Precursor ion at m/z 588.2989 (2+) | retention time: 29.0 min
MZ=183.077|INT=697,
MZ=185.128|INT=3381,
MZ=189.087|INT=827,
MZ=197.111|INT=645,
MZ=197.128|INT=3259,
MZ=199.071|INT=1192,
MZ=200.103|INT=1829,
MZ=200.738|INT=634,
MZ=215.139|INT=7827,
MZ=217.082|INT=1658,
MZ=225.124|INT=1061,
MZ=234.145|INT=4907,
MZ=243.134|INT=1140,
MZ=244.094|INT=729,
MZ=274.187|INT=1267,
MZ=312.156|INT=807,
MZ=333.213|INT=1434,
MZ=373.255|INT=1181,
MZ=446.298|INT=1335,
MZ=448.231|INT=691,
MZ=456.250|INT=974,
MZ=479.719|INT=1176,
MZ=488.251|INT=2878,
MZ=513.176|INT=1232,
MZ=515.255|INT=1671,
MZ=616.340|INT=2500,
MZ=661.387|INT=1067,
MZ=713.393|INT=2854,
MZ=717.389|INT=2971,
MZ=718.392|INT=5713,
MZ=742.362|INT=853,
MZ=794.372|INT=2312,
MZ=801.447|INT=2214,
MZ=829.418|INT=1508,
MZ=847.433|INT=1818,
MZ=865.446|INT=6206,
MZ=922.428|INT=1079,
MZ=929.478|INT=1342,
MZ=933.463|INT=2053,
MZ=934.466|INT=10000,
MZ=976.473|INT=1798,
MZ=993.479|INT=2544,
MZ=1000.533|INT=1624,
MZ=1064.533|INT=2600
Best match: ELSETNEVVR
Assignment confidence: 99%
Alternatives: none
Precursor error: +0.2 ppm
Explained intensity: 21%
Backbone bonds with an ion: 5 of 9
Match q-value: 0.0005
Source protein: DNA polymerase III subunit gamma/tau (dnaZX, Q8KCT6)
Protein's organism: Chlorobaculum tepidum
Order not shown by the fragments: E1-L2, S3-E4, N6-E7, V9-R10
Peak assignments: a2 215.139, y6 717.389, y5 616.340, y8 933.463, y2 274.187, y3 373.255, b2 243.134, b2-H2O 225.124, b3-H2O 312.156

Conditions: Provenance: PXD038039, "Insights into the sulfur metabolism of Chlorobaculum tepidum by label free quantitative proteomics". Species: Chlorobaculum tepidum TLS. The sample: material: extracellular sulfur globules; time: 20 hours post incubation. The sample was digested using trypsin. The fragmentation method was HCD.